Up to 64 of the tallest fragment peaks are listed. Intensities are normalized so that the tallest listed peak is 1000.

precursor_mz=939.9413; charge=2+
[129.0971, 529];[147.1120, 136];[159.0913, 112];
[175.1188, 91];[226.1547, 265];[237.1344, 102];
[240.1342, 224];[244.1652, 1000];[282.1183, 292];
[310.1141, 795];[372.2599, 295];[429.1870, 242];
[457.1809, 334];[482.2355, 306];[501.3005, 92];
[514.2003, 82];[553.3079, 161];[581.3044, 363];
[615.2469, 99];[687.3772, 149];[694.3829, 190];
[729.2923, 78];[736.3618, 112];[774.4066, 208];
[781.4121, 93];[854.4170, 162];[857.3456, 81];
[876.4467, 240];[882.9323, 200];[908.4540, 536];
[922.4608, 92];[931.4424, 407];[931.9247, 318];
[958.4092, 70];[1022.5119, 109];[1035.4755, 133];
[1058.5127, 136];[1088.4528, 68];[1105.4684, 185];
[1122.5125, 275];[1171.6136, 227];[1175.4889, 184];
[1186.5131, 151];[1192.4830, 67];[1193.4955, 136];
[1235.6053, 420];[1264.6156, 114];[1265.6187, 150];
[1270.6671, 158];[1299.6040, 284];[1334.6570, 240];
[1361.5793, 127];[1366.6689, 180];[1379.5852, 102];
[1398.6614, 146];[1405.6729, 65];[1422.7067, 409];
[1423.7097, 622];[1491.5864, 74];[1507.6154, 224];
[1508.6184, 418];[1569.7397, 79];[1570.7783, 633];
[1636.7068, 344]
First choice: N[Deamidated]GHFGTNQTFSWEKPK
Confidence: 95%
Modified residues: deamidation on N1; Error: -0.9 ppm; Matched intensity: 48%; Cleavages seen: 13 of 15; Protein's organism: Sordaria macrospora; Measured neutral mass: 1877.868 Da
Ion assignments: 147.1120 y1, 159.0913 W immonium, 226.1547 y2-H2O, 244.1652 y2, 282.1183 a3, 310.1141 b3, 372.2599 y3, 429.1870 b8++, 457.1809 b4, 501.3005 y4, 514.2003 b5, 615.2469 b6, 687.3772 y5, 729.2923 b7, 774.4066 y6, 857.3456 b8, 931.4424 parent-NH3++, 958.4092 b9, 1022.5119 y8, 1088.4528 b10-NH3, 1105.4684 b10, 1175.4889 b11-NH3, 1192.4830 b11, 1264.6156 y10, 1265.6187 y10 isotope, 1361.5793 b12-NH3, 1405.6729 y12-NH3, 1422.7067 y12, 1423.7097 y12 isotope, 1507.6154 b13, 1569.7397 y13

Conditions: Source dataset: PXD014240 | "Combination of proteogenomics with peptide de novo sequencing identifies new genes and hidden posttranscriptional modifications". The sample material stems from Sordaria macrospora. Conditions of this sample: strain: R19027 (wild type); genotype: wild type; genome: PRJNA391581; material: mycelium; time: 7 days; medium: BMM liquid medium; method: trypsin digestion, pH 8. For digestion, trypsin was used.